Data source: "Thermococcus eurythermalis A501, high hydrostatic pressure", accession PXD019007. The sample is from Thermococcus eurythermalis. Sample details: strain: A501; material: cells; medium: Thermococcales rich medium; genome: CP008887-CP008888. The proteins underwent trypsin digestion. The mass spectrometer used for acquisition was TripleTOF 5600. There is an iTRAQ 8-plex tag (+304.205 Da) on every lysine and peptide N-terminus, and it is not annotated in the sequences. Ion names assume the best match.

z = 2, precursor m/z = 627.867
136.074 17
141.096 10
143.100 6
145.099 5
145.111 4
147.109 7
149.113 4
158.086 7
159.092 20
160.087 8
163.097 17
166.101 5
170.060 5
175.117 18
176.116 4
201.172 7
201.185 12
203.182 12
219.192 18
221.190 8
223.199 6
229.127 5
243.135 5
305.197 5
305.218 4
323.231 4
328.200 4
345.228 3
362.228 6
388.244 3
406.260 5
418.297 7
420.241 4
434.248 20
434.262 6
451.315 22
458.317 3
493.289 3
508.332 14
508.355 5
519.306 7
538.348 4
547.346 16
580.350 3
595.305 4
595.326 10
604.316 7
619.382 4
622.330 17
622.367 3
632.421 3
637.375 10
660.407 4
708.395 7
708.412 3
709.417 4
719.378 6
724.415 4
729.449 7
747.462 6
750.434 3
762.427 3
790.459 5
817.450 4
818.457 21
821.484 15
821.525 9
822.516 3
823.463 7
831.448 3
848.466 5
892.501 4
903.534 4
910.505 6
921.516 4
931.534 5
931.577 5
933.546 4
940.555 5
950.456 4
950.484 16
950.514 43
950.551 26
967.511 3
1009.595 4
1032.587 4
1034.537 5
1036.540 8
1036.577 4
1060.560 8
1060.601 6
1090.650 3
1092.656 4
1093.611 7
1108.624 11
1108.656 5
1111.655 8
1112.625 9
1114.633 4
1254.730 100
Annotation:
175.117  y_1 +R
345.228  y_3 +VA
595.326  y_5 +SY
708.412  y_6 +I
821.484  y_7 +L
434.262  b_1 +E
547.346  b_2 +L
747.462  b_4 +IS
1009.595  b_6 +YV
229.127  y_2-NH3
328.200  y_3-NH3
729.449  b_4-H2O
892.501  b_5-H2O
406.260  a_1
632.421  a_3
136.074  imm Y
305.218  cleaved tag
Match: ELISYVAR
Confidence: 99%
Mods: only the fixed ones; Bond coverage: 7 of 7; Protein: Transcription termination factor FttA (fttA, A0A097QTR8); Position in protein: 596-603; Residues the ladder does not order: none